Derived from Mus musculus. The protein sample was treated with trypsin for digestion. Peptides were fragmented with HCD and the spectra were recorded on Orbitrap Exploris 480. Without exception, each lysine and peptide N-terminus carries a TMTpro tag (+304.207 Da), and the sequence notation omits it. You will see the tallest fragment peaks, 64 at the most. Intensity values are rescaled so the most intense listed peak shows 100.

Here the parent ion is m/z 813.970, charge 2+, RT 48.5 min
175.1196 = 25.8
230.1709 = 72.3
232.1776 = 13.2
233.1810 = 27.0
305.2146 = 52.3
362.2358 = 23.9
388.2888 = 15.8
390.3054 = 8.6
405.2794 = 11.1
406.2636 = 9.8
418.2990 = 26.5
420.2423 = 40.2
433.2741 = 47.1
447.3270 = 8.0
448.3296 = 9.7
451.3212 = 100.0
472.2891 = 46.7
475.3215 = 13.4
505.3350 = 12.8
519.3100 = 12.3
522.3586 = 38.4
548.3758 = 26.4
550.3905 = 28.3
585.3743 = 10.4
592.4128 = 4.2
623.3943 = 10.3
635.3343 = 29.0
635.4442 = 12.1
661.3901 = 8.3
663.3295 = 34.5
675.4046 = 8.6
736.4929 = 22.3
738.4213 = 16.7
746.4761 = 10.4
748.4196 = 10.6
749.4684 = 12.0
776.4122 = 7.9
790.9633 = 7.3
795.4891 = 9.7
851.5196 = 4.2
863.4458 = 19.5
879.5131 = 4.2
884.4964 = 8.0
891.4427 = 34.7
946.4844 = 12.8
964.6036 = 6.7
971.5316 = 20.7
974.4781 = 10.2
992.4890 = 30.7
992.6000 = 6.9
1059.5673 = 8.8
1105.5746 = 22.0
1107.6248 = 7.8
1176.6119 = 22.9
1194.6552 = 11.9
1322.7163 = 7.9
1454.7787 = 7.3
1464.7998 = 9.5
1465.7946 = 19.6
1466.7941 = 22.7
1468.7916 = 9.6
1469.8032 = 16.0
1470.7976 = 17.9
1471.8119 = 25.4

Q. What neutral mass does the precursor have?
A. Using (m/z − 1.00728) × 2, the mass is 1625.925 Da.

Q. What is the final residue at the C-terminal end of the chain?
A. K, that is, lysine.

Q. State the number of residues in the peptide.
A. 9 residues.

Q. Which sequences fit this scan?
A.
1) QVSEDELAK | 0.99

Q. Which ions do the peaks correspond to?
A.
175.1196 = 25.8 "unknown"
230.1709 = 72.3 "unknown"
232.1776 = 13.2 "unknown"
233.1810 = 27.0 "unknown"
305.2146 = 52.3 "intact tag"
362.2358 = 23.9 "unknown"
388.2888 = 15.8 "unknown"
390.3054 = 8.6 "unknown"
405.2794 = 11.1 "a1"
406.2636 = 9.8 "unknown"
418.2990 = 26.5 "unknown"
420.2423 = 40.2 "unknown"
433.2741 = 47.1 "b1"
447.3270 = 8.0 "unknown"
448.3296 = 9.7 "unknown"
451.3212 = 100.0 "y1"
472.2891 = 46.7 "unknown"
475.3215 = 13.4 "unknown"
505.3350 = 12.8 "y2-NH3"
519.3100 = 12.3 "unknown"
522.3586 = 38.4 "y2"
548.3758 = 26.4 "unknown"
550.3905 = 28.3 "unknown"
585.3743 = 10.4 "unknown"
592.4128 = 4.2 "unknown"
623.3943 = 10.3 "unknown"
635.3343 = 29.0 "unknown"
635.4442 = 12.1 "y3"
661.3901 = 8.3 "unknown"
663.3295 = 34.5 "unknown"
675.4046 = 8.6 "unknown"
736.4929 = 22.3 "unknown"
738.4213 = 16.7 "unknown"
746.4761 = 10.4 "y4-H2O"
748.4196 = 10.6 "b4"
749.4684 = 12.0 "unknown"
776.4122 = 7.9 "unknown"
790.9633 = 7.3 "unknown"
795.4891 = 9.7 "unknown"
851.5196 = 4.2 "unknown"
863.4458 = 19.5 "b5"
879.5131 = 4.2 "y5"
884.4964 = 8.0 "unknown"
891.4427 = 34.7 "unknown"
946.4844 = 12.8 "unknown"
964.6036 = 6.7 "unknown"
971.5316 = 20.7 "unknown"
974.4781 = 10.2 "b6-H2O"
992.4890 = 30.7 "b6"
992.6000 = 6.9 "unknown"
1059.5673 = 8.8 "unknown"
1105.5746 = 22.0 "b7"
1107.6248 = 7.8 "unknown"
1176.6119 = 22.9 "b8"
1194.6552 = 11.9 "y8"
1322.7163 = 7.9 "unknown"
1454.7787 = 7.3 "unknown"
1464.7998 = 9.5 "unknown"
1465.7946 = 19.6 "unknown"
1466.7941 = 22.7 "unknown"
1468.7916 = 9.6 "unknown"
1469.8032 = 16.0 "unknown"
1470.7976 = 17.9 "unknown"
1471.8119 = 25.4 "unknown"